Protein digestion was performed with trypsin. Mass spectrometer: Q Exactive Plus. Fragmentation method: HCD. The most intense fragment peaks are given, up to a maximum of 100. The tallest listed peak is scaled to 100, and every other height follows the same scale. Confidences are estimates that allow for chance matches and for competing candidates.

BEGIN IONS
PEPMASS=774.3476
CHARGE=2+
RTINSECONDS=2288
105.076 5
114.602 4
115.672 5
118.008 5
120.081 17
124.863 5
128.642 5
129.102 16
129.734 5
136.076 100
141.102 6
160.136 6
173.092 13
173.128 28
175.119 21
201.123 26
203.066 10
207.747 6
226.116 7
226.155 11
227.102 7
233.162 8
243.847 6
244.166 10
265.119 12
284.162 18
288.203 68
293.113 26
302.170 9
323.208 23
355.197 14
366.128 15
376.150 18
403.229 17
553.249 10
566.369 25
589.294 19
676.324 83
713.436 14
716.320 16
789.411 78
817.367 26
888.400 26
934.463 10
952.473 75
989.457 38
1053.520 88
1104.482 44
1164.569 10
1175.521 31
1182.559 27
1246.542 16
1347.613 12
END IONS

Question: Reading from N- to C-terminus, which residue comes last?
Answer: Arginine, symbol R.

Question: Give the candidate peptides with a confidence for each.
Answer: SDYETYLSADDLR
Probability: 99%

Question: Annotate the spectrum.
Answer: 136.076: Y immonium | 1053.520: y9 | 676.324: y6 | 789.411: y7 | 952.473: y8 | 288.203: y2 | 173.128: internal LS-CO | 1182.559: y10 | 293.113: internal YE | 201.123: internal LS | 175.119: y1 | 589.294: y5 | 403.229: y3 | 366.128: b3 | 265.119: internal TY | 203.066: b2 | 934.463: y8-H2O

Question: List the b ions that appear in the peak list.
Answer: b2 and b3.

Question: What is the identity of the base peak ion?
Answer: Ion: Y immonium. m/z: 136.076. Corresponds to the immonium ion of tyrosine.